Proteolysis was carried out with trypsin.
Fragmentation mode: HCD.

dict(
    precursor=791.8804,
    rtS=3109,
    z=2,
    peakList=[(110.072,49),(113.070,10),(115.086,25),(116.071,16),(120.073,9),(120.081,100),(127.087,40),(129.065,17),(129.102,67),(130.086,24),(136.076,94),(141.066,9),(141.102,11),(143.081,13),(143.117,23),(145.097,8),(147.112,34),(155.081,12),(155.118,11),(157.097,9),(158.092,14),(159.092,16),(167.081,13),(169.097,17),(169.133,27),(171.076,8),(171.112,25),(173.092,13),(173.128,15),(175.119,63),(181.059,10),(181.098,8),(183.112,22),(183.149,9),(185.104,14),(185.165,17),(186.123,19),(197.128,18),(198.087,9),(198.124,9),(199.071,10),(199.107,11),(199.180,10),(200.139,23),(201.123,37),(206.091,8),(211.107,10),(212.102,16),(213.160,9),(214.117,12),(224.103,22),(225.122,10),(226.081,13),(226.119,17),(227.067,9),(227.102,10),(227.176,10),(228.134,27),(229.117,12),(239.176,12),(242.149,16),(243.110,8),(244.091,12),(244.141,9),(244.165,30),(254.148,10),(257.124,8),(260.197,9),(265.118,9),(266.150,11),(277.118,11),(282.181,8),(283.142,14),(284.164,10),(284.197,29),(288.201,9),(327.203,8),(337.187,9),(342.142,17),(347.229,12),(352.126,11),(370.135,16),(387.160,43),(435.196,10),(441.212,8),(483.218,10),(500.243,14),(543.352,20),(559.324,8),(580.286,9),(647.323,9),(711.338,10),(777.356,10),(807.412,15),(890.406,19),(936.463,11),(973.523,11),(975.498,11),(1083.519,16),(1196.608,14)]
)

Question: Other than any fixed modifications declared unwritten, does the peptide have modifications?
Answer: Yes, the peptide carries formylation on the N-terminus.

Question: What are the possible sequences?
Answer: [+27.9949]-RSDLFENLQNYR [90%]

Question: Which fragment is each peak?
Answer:
175.119: y1 +R
580.286: y4 +QNY
807.412: y6 +NL
936.463: y7 +E
1083.519: y8 +F
1196.608: y9 +L
185.104: b1 +[+27.9949]-R
387.160: b3 +SD
500.243: b4 +L
647.323: b5 +F
890.406: b7 +EN
158.092: y1-NH3
435.196: y3-NH3
370.135: b3-NH3
483.218: b4-NH3
244.141: a2
120.081: Imm-F
136.076: Imm-Y

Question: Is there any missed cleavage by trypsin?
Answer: The missed-cleavage count is 1, with no cut after R1.